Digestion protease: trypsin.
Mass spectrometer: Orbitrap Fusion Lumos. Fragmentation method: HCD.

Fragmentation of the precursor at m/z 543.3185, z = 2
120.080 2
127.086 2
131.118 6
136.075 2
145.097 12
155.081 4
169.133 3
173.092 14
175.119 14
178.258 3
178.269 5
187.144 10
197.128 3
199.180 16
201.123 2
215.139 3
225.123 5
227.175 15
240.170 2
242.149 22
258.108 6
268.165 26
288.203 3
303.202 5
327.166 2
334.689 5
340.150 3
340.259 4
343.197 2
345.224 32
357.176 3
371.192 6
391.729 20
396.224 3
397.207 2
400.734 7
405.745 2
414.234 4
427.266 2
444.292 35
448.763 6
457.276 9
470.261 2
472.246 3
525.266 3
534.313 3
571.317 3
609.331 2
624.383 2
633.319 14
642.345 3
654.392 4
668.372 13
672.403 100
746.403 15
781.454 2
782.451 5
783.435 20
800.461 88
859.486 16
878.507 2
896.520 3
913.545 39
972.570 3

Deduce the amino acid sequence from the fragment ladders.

Precursor m/z = 543.3185, charge = 2+, neutral mass = 1084.622 Da.

y series, read from the C-terminus, starting from water plus a proton (19.018):
y1 175.119: +156.101 = R
y2 288.203: +113.084 = L/I
y3 345.224: +57.021 = G
y4 444.292: +99.068 = V
y6 672.403: +228.111 = a gap that could be D + L/I, or E + V, or M + P
y7 800.461: +128.058 = Q
y8 913.545: +113.084 = L/I
The gap from the last y ion to the whole peptide (MH+) is 172.08, which corresponds to a gap that could be A + T

Reading from the N-terminal end, the b series starts at a proton (1.007):
b2 173.092: +172.085 = a gap that could be A + T
b4 414.234: +241.142 = a gap that could be L/I + Q
b6 642.345: +228.111 = a gap that could be D + L/I, or E + V, or M + P

Partial sequence: {172.085}LQ{228.111}VGLR. Leu and Ile weigh the same, so both are written L.

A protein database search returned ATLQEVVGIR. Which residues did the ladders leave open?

AT weighs 172.085, for the gap of 172.085.
EV weighs 228.111, for the gap of 228.111.
Total: 1084.624 Da calculated, 1084.622 Da from the precursor.

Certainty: 99%
Peak identities:
ion	m/z
a2	145.097
b2-H2O	155.081
b2	173.092
y1	175.119
internal-TL-CO	187.144
internal-TL-H2O	197.128
internal-TL	215.139
internal-LQ	242.149
internal-QE	258.108
b3-H2O	268.165
y2	288.203
internal-TLQ	343.197
y3	345.224
internal-QEV	357.176
internal-LQE	371.192
y7-H2O^2+	391.729
b4-H2O	396.224
b4-NH3	397.207
y7^2+	400.734
b4	414.234
y4-NH3	427.266
y4	444.292
y8-NH3^2+	448.763
y8^2+	457.276
internal-LQEV	470.261
b5-H2O	525.266
precursor-H2O^2+	534.313
b6	642.345
y6-H2O	654.392
y6	672.403
y7-H2O	782.451
y7-NH3	783.435
y7	800.461
y8-NH3	896.520
y8	913.545
Apparently also in the isolation window: ILIIGESGVGK, charge 2, m/z 543.33; its peaks: b2 227.175, y3 303.202, b3 340.259, y7 633.319, y8 746.403, y9 859.486, y10 972.570